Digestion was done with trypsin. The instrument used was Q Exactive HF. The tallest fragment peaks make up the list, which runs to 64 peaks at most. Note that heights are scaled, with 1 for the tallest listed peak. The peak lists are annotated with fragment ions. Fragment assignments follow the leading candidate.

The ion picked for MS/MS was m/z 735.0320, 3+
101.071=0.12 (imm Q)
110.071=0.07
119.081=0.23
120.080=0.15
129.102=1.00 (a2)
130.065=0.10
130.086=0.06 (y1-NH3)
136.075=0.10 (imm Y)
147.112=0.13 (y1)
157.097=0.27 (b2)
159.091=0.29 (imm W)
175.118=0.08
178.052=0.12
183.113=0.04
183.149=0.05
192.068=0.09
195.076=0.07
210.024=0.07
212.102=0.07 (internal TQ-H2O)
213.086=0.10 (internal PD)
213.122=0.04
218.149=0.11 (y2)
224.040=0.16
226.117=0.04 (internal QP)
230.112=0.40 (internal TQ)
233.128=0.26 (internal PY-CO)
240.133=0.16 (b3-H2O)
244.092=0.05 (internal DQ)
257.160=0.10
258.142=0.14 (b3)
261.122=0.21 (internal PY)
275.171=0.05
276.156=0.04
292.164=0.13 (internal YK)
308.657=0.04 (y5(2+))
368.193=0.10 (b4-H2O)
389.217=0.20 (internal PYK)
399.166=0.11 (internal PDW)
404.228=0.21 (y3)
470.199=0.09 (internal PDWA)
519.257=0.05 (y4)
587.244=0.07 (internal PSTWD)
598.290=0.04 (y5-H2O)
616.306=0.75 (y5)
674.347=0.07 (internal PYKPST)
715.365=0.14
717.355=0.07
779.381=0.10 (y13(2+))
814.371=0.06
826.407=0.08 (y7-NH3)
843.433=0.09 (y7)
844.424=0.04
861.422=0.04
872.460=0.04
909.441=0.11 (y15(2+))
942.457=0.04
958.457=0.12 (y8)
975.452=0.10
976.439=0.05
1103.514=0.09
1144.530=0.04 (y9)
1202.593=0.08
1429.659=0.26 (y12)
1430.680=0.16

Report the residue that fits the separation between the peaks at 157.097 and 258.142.
Delta = 101.045; match: threonine (T) (residue mass 101.048).

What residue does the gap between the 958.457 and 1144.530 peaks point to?
The residue matching the gap of 186.073 is tryptophan (W), residue mass 186.079.

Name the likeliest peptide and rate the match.
GVTQPYKPSTWDQVPDWAK
Reliability: near certain, 99%
Competing matches: nothing close